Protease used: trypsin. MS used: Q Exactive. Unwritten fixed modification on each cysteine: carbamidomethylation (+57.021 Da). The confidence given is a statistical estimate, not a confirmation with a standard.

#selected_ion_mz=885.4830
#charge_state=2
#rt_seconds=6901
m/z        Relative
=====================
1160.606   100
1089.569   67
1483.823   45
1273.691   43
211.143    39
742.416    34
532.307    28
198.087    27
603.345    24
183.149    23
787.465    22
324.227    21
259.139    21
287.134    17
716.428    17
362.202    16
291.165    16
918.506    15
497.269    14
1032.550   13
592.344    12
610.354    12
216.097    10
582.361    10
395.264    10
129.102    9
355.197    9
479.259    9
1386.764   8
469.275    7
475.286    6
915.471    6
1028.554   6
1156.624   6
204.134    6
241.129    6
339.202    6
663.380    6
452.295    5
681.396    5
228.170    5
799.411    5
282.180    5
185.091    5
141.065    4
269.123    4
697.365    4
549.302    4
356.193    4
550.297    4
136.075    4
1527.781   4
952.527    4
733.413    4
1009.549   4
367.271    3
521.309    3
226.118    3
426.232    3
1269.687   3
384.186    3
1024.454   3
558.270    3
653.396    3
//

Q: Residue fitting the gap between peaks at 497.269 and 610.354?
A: The interval measures 113.085 and matches leucine or isoleucine (L/I), residue mass 113.084.

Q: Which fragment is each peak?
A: [(204.13, "y2"), (291.17, "y3"), (362.20, "y4"), (475.29, "y5"), (532.31, "y6"), (603.35, "y7"), (716.43, "y8"), (787.47, "y9"), (918.51, "y10"), (1032.55, "y11"), (1089.57, "y12"), (1160.61, "y13"), (1273.69, "y14"), (1386.76, "y15"), (1483.82, "y16"), (742.42, "y16++"), (216.10, "b3"), (287.13, "b4"), (384.19, "b5"), (497.27, "b6"), (610.35, "b7"), (681.40, "b8"), (129.10, "y1-H2O"), (733.41, "y16-H2O++"), (141.07, "b2-H2O"), (198.09, "b3-H2O"), (269.12, "b4-H2O"), (479.26, "b6-H2O"), (592.34, "b7-H2O"), (663.38, "b8-H2O"), (259.14, "a4"), (356.19, "a5"), (469.28, "a6"), (582.36, "a7"), (653.40, "a8"), (183.15, "internal-PL-CO"), (211.14, "internal-PL"), (226.12, "internal-GAP"), (282.18, "internal-APL"), (324.23, "internal-PLI"), (339.20, "internal-GAPL"), (395.26, "internal-APLI")]

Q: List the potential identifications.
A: GTGAPLIAGNMALAGLASGK (confidence 99%)

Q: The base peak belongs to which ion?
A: The peak at m/z 1160.606 is y13: the last 13 residues (AGNMALAGLASGK), charge 1+.